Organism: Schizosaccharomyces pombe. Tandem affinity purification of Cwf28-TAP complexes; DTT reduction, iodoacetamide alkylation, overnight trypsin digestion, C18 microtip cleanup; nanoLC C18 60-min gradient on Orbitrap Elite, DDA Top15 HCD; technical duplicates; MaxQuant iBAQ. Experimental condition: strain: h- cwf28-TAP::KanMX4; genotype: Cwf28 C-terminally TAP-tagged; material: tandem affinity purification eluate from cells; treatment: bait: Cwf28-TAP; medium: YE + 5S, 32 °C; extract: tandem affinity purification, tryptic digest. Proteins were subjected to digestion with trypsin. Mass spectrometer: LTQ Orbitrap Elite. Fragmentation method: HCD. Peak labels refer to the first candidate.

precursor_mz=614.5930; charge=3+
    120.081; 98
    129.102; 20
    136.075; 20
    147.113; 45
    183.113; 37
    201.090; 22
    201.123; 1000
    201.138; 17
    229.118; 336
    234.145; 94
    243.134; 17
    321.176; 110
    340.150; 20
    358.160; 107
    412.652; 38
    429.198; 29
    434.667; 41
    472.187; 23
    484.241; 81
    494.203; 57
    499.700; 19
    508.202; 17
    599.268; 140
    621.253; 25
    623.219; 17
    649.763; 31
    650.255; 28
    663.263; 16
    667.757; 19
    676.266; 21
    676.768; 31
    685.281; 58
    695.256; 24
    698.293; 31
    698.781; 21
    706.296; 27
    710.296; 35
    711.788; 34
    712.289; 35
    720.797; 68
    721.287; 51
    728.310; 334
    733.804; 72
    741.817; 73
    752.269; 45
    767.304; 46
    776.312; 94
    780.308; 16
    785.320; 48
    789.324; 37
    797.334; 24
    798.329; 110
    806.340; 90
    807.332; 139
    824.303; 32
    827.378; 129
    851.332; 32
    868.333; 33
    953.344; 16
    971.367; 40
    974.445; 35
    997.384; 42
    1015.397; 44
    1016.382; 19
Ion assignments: Imm-F (120.08); y1-18 (129.10); Imm-Y (136.08); y1 (147.11); a2 (201.12); b2 (229.12); y2 (234.15); LE internal (243.13); y3 (321.18); b3-18 (340.15); b3 (358.16); b4 (429.20); y4 (484.24); y5 (599.27); y10^2 (621.25); y11-17^2 (663.26); b7-17 (698.29); y12-17^2 (698.78); y6-18 (710.30); y6 (728.31); y13-18^2 (733.80); y14-18^2 (798.33); y14^2 (807.33); y7 (827.38); b8 (868.33); y8 (974.45); b9-18 (997.38); b9 (1015.40)
Best hit: DLEAATNEFVEDYSSK with an aluminium ion in place of three protons (+23.958 Da) (unlocalised) [90%]
Organism: Schizosaccharomyces pombe | Neutral mass: 1840.757 Da